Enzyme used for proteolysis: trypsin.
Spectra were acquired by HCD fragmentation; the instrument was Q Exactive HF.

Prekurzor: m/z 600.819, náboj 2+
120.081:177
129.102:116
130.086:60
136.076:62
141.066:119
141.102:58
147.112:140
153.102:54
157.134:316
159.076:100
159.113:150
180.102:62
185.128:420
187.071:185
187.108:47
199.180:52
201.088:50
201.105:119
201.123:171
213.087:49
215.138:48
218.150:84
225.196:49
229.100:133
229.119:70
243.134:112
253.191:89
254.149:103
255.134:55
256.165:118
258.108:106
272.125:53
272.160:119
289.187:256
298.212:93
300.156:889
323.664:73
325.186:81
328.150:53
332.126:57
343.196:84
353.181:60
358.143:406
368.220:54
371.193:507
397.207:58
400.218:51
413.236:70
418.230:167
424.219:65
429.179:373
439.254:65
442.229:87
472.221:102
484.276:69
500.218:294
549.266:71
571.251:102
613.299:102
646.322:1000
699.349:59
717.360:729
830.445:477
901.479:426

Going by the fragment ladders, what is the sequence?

Neutral precursor mass: 1199.623 Da, from m/z 600.819 at charge 2+.

Take water plus a proton (19.018) as the start and read the y series from the C-terminus:
y1 147.112: +128.094 = K
y2 218.150: +71.038 = A
y3 289.187: +71.037 = A
y4 418.230: +129.043 = E
y5 549.266: +131.036 = M
y6 646.322: +97.056 = P
y7 717.360: +71.038 = A
y8 830.445: +113.085 = L/I
y9 901.479: +71.034 = A
The whole peptide (MH+) lies 299.15 above the last y ion, matching maybe L/I + W; order not shown

b ladder (N-terminus first), start = proton (1.007):
b(n) 187.071: +186.064 = maybe W, or A + D, or E + G; order not shown
b(n) 300.156: +113.085 = L/I
b(n) 371.193: +71.037 = A
b(n) 484.276: +113.083 = L/I

From these steps alone: [gap 186.064]LALAPMEAAK. Leu and Ile weigh the same, so both are written L.

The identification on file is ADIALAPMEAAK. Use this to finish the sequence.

- AD: calculated 186.064, observed 186.064
Total: 1199.622 Da calculated, 1199.623 Da from the precursor.

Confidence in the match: almost certain
Interpreted peaks:
y1-H2O 129.102
y1-NH3 130.086
y1 147.112
int(IA-CO) 157.134
a2 159.076
int(IA) 185.128
b2 187.071
int(EA) 201.088
int(PM-CO) 201.105
y2-NH3 201.123
y2 218.150
int(PM) 229.100
int(DI) 229.119
int(ALA) 256.165
int(EAA) 272.125
a3 272.160
y3 289.187
int(IAL) 298.212
b3 300.156
y6^2 323.664
int(MEA) 332.126
a4 343.196
b4-H2O 353.181
int(PME) 358.143
b4 371.193
y4-H2O 400.218
y4 418.230
int(APME) 429.179
b5 484.276
int(PMEAA) 500.218
y5 549.266
y6 646.322
y7-H2O 699.349
y7 717.360
y8 830.445
y9 901.479